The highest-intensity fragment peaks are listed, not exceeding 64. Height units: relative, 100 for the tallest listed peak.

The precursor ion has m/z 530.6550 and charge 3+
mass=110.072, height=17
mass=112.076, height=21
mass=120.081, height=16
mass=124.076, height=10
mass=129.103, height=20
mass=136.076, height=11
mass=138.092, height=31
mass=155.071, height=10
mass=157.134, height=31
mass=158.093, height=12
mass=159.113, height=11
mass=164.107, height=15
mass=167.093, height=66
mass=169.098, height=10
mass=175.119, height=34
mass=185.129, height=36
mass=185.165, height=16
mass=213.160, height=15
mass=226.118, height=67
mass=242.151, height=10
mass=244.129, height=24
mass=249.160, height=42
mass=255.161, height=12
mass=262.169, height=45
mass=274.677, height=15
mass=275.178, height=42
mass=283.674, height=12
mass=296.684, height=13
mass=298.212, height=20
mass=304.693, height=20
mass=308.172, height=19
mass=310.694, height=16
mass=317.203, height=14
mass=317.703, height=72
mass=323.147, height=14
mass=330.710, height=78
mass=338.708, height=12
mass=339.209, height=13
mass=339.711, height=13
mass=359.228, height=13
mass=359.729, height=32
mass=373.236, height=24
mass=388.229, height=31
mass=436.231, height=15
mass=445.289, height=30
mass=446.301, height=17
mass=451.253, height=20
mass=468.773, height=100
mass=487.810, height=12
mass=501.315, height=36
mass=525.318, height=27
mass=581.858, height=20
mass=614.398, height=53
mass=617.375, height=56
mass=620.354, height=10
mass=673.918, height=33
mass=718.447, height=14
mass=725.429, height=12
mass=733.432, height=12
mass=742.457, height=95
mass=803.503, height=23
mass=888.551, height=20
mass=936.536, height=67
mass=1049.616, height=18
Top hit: GSVLAIIH(+57.02)QLLGGVR
Assignment confidence: very likely
Other contenders: none
Monoisotopic mass: 1588.9413 Da; Explained intensity: 50%; Backbone bonds with an ion: 10 of 14; Observed mass: 1588.943 Da; Residues whose order the peaks leave open: G1-V3, G12-V14
Peak labels:
mass=110.072, height=17 <H immonium>
mass=112.076, height=21 <?>
mass=120.081, height=16 <?>
mass=124.076, height=10 <?>
mass=129.103, height=20 <?>
mass=136.076, height=11 <?>
mass=138.092, height=31 <?>
mass=155.071, height=10 <?>
mass=157.134, height=31 <internal LA-CO>
mass=158.093, height=12 <y1-NH3>
mass=159.113, height=11 <?>
mass=164.107, height=15 <?>
mass=167.093, height=66 <?>
mass=169.098, height=10 <?>
mass=175.119, height=34 <y1>
mass=185.129, height=36 <internal LA>
mass=185.165, height=16 <internal VL-CO>
mass=213.160, height=15 <internal VL>
mass=226.118, height=67 <b3-H2O>
mass=242.151, height=10 <internal QL>
mass=244.129, height=24 <b3>
mass=249.160, height=42 <?>
mass=255.161, height=12 <?>
mass=262.169, height=45 <?>
mass=274.677, height=15 <?>
mass=275.178, height=42 <?>
mass=283.674, height=12 <?>
mass=296.684, height=13 <?>
mass=298.212, height=20 <internal LAI>
mass=304.693, height=20 <?>
mass=308.172, height=19 <internal IH(+57.02)>
mass=310.694, height=16 <?>
mass=317.203, height=14 <?>
mass=317.703, height=72 <?>
mass=323.147, height=14 <internal H(+57.02)Q>
mass=330.710, height=78 <?>
mass=338.708, height=12 <?>
mass=339.209, height=13 <?>
mass=339.711, height=13 <?>
mass=359.228, height=13 <?>
mass=359.729, height=32 <?>
mass=373.236, height=24 <?>
mass=388.229, height=31 <y4>
mass=436.231, height=15 <internal IH(+57.02)Q>
mass=445.289, height=30 <?>
mass=446.301, height=17 <?>
mass=451.253, height=20 <?>
mass=468.773, height=100 <y8^2>
mass=487.810, height=12 <?>
mass=501.315, height=36 <y5>
mass=525.318, height=27 <y9^2>
mass=581.858, height=20 <y10^2>
mass=614.398, height=53 <y6>
mass=617.375, height=56 <y11^2>
mass=620.354, height=10 <?>
mass=673.918, height=33 <y12^2>
mass=718.447, height=14 <?>
mass=725.429, height=12 <y7-NH3>
mass=733.432, height=12 <?>
mass=742.457, height=95 <y7>
mass=803.503, height=23 <?>
mass=888.551, height=20 <?>
mass=936.536, height=67 <y8>
mass=1049.616, height=18 <y9>

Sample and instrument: The sample is from Methylomonas sp. Experimental condition: strain: DH-1; material: cells; medium: nitrate mineral salts medium with 20% methane. Peptides were produced with trypsin as the protease. Data were collected with HCD fragmentation on Q Exactive Plus.